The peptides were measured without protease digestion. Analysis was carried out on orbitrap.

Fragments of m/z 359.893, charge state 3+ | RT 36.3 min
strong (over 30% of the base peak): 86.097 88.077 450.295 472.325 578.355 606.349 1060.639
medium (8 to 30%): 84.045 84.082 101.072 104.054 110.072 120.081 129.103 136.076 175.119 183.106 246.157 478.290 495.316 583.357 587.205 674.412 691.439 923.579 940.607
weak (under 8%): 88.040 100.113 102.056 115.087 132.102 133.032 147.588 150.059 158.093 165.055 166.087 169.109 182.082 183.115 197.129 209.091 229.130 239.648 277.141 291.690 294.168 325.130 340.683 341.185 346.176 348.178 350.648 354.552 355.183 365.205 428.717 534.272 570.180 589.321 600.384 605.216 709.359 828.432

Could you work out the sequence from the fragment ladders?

The precursor ion (m/z 359.893, charge 3+) has a neutral mass of 1076.657 Da.

Reading the y ions from the C-terminus, with water plus a proton (19.018) as the start:
y1 175.119: +156.101 = R
y2 246.157: +71.038 = A
y4 472.325: +226.168 = possibly L/I + L/I
y5 600.384: +128.059 = Q
y? 940.607: +340.223 = a gap that this step does not resolve
Remaining mass between the last y ion and MH+: 137.06 = H

From a start of one proton (1.007), the b ions read from the N-terminal end:
b2 294.168: +293.161 = a gap (could be H + R, in either order)
b3 365.205: +71.037 = A
b4 478.290: +113.085 = L/I
b5 606.349: +128.059 = Q

Joining the ladders at b 294.168 and y 940.607: 156.10 = R

That gives HRALQ<gap 226.168>AR; these steps do not settle the rest. L is written for L/I.

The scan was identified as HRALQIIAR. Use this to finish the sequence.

226.168: II, 226.168 by calculation
The peptide's calculated mass is 1076.657 Da.

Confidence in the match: very strong, 99%
Interpreted peaks: 175.119 [y(1)], 246.157 [y(2)], 472.325 [y(4)], 600.384 [y(5)], 940.607 [y(8)], 294.168 [b(2)], 147.588 [b(2)++], 365.205 [b(3)], 183.106 [b(3)++], 478.290 [b(4)], 239.648 [b(4)++], 606.349 [b(5)], 158.093 [y(1)-NH3], 229.130 [y(2)-NH3], 583.357 [y(5)-NH3], 923.579 [y(8)-NH3], 277.141 [b(2)-NH3], 348.178 [b(3)-NH3], 589.321 [b(5)-NH3], 450.295 [a(4)], 578.355 [a(5)], 84.045 [Q-NH3 immonium], 86.097 [L/I immonium], 101.072 [Q immonium], 110.072 [H immonium]